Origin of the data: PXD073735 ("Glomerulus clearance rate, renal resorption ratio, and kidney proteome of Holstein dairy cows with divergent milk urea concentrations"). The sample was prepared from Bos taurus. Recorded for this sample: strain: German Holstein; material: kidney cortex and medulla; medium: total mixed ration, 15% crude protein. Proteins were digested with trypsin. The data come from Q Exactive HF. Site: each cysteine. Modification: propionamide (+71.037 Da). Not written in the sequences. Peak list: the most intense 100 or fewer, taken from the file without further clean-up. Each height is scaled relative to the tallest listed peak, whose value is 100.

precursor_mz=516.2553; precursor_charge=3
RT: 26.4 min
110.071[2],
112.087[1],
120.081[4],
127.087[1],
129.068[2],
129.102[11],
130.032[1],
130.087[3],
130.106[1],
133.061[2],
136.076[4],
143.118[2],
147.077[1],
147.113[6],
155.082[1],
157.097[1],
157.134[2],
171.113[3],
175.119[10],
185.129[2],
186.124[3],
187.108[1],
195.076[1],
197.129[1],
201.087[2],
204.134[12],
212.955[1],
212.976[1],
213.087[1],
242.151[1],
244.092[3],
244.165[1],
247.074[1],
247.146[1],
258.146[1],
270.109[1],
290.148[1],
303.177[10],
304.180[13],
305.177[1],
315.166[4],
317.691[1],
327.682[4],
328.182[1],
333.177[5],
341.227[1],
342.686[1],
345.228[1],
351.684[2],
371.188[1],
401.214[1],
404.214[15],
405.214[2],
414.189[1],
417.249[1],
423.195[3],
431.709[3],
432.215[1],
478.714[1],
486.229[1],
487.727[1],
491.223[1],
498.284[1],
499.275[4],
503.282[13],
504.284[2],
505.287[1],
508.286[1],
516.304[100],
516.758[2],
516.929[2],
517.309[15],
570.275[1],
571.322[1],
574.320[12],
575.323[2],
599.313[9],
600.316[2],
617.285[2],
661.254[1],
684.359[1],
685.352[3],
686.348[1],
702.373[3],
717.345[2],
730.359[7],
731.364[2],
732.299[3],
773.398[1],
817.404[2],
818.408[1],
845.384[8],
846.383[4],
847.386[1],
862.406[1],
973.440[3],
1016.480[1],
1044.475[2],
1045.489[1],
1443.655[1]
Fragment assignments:
147.113 y1
204.134 y2
333.177 y3
404.214 y4
503.282 y5
574.320 y6
702.373 y7
817.404 y8
717.345 y13 2+
185.129 b2
341.227 b3
599.313 b5
730.359 b6
845.384 b7
423.195 b7 2+
973.440 b8
1044.475 b9
129.102 y1-H2O
130.087 y1-NH3
186.124 y2-H2O
187.108 y2-NH3
315.166 y3-H2O
685.352 y7-NH3
342.686 y7-H2O 2+
414.189 b7-H2O 2+
478.714 b8-NH3 2+
157.134 a2
571.322 a5
1016.480 a9
143.118 int AV-CO
171.113 int AV
201.087 int AE
242.151 int AVA
244.092 int DQ
247.074 int MD
486.229 int AREE
112.087 imm R-NH3
130.106 y1-H2O isotope
405.214 y4 isotope
504.284 y5 isotope
505.287 y5 2nd isotope
575.323 y6 isotope
600.316 b5 isotope
731.364 b6 isotope
818.408 y8 isotope
846.383 b7 isotope
847.386 b7 2nd isotope
Sequences that fit:
1) LAREEMDQAVAEGK	99%
PTMs: none
Molecular formula: C63H107N19O24S
Monoisotopic mass: 1545.7457 Da
Error: -1.1 ppm
Explained intensity: 43%
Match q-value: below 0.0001
Protein: Bifunctional coenzyme A synthase (COASY, E1BEL9)
Protein positions: 450-463
Taxon: Bos taurus
Precursor neutral mass: 1545.744 Da